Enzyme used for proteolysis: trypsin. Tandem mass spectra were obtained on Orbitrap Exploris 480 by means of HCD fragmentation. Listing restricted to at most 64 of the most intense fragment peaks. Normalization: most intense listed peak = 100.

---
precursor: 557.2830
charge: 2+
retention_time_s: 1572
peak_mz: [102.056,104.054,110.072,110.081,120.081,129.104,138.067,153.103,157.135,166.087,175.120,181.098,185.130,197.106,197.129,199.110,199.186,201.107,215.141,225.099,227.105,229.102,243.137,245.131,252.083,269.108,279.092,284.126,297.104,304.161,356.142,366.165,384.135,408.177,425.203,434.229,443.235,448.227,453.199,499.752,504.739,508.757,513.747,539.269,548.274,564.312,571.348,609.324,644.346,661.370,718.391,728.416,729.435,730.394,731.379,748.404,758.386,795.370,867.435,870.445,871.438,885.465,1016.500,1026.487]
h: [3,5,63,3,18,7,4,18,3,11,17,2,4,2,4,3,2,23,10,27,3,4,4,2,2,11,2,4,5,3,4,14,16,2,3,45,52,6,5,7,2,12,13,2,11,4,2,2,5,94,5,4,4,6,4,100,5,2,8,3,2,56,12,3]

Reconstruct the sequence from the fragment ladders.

Precursor: m/z 557.2830; charge: 2+; neutral mass: 1112.551 Da.

y ions read from the C-terminal end; the starting point is water plus a proton (19.018):
y1 175.120: +156.102 = R
y2 304.161: +129.041 = E
y4 564.312: +260.151 = a gap that may be F + L/I (this step gives no order)
y5 661.370: +97.058 = P
y6 748.404: +87.034 = S
y7 885.465: +137.061 = H
y8 1016.500: +131.035 = M
From the last y ion up to MH+: 97.06 = P

b series, N-terminal end first, starting from the mass of a proton (1.007):
b2 229.102: +228.095 = a gap that may be D + L/I, or E + V, or M + P, or N + N (this step gives no order)
b3 366.165: +137.063 = H
b4 453.199: +87.034 = S

Together the steps give PMHSP(260.151 Da)ER, with each open stretch written as its mass.

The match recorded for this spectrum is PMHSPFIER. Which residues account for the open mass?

260.151 = FI (calculated 260.152)
Peptide mass: 1112.544 Da (calculated).

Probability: 0.99
Matched peaks: 102.056 [imm E], 104.054 [imm M], 110.072 [imm H], 120.081 [imm F], 175.120 [y1], 197.106 [internal HS-CO], 201.107 [a2], 215.141 [internal IE-CO], 225.099 [internal HS], 227.105 [b4²⁺], 229.102 [b2], 243.137 [internal IE], 245.131 [internal PF], 269.108 [internal MH], 304.161 [y2], 356.142 [internal MHS], 366.165 [b3], 434.229 [y7-H2O²⁺], 443.235 [y7²⁺], 453.199 [b4], 499.752 [y8-H2O²⁺], 508.757 [y8²⁺], 548.274 [prec-H2O²⁺], 564.312 [y4], 644.346 [y5-NH3], 661.370 [y5], 730.394 [y6-H2O], 731.379 [y6-NH3], 748.404 [y6], 885.465 [y7], 1016.500 [y8]